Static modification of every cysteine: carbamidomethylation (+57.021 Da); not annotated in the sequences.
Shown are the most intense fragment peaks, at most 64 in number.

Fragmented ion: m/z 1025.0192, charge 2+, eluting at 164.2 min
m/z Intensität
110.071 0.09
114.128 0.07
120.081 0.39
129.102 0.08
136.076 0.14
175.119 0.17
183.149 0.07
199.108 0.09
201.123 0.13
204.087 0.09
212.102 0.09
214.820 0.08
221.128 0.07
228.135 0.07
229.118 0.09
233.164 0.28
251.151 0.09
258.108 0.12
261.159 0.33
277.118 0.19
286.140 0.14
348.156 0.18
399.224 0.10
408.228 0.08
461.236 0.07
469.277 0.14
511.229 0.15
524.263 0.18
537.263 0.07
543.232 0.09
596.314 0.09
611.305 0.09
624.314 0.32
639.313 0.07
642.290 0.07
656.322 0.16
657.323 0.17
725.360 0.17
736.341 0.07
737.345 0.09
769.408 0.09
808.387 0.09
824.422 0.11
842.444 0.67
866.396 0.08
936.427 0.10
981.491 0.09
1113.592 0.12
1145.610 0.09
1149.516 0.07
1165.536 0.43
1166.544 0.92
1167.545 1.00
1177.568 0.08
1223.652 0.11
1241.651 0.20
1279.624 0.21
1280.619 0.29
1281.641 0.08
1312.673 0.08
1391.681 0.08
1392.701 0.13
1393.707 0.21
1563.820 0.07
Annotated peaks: 842.44 is y7 | 120.08 is immonium F | 261.16 is b2 | 624.31 is int(PFEHL) | 233.16 is a2 | 1241.65 is y12 | 348.16 is int(FEA) | 725.36 is int(PFEHLT) | 511.23 is int(PFEH) | 469.28 is y4 | 201.12 is y2-18 | 1113.59 is y10 | 258.11 is int(EAG) | 824.42 is y7-18 | 737.35 is b6 | 110.07 is immonium H | 808.39 is b7 | 408.23 is b3 | 461.24 is int(LFEA)
Match: FLFEAEAGAASIPFEHLTV (prob. 0.90)
Modified residues: none
Molecular formula: C97H141N21O28
Theoretical neutral mass: 2048.0255 Da
Precursor error: -0.8 ppm
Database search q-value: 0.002
Neutral mass: 2048.024 Da
Residues the ladder does not order: F1-L2, E4-E6, G8-A9, A10-I12, P13-E15, H16-V19

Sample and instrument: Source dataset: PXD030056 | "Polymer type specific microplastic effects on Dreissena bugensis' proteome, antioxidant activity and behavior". This one is from Dreissena rostriformis bugensis. Digestive gland lysed in urea/thiourea/CHAPS buffer, sonicated, reduced, alkylated and trypsin-digested in solution; nano-LC on PepMap C18 (50 cm) with 170 min gradient; Q Exactive HF-X data-dependent acquisition, top 15. Experimental condition: material: digestive gland. The peptides result from digestion with trypsin. Tandem mass spectra were obtained on Q Exactive HF-X.